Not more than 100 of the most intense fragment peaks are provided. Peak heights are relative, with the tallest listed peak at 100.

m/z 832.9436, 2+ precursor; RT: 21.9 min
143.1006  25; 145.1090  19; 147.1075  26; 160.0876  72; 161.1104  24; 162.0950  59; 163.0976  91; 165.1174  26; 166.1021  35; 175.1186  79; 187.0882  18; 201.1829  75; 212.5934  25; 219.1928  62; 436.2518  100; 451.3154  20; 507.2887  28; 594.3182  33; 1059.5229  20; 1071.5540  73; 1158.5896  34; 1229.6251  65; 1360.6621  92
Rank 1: [iTRAQ8plex]-MASPVMVSNPATR (0.90)
Formula: C63[13C]7H121N20[15N]O21S2; Theoretical neutral mass: 1663.8693 Da; Matched intensity: 37%; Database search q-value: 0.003; Precursor neutral mass: 1663.873 Da
Annotated peaks: y1+ = 175.1186, b1+ = 436.2518, b2+ = 507.2887, b3+ = 594.3182, y10+ = 1071.5540, y11+ = 1158.5896, y12+ = 1229.6251

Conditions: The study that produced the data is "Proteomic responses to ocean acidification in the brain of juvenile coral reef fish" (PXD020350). The sample derives from Acanthochromis polyacanthus. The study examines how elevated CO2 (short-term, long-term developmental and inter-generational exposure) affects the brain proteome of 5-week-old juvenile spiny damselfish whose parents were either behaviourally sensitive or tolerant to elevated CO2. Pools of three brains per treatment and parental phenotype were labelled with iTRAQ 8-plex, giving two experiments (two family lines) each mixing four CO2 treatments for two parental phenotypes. Sample conditions: material: whole brain; time: juvenile, 5 weeks old; extract: protein, tryptic peptides, SCX fractionated; mixed channels: control and elevated CO2 (short-term, long-term, inter-generational) for sensitive and tolerant parental phenotypes. The digesting enzyme was trypsin. Spectra from Q Exactive HF.